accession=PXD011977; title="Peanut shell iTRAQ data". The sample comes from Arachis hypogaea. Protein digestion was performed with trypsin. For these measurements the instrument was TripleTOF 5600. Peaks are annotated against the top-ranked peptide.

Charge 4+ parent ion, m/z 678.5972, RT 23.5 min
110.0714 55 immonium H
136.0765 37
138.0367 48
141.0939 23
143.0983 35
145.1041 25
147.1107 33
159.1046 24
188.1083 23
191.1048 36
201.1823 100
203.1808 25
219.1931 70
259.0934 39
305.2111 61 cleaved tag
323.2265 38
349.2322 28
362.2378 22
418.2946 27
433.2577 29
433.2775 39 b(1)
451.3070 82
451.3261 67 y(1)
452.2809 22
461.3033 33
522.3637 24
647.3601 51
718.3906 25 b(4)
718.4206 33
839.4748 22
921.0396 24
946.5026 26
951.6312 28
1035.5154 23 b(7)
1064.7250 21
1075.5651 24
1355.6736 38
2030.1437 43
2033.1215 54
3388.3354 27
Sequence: [iTRAQ8plex]-QVADAMDVEMHAGLASEGGSK[iTRAQ8plex] (confidence 0.60)
Precursor neutral mass: 2710.360 Da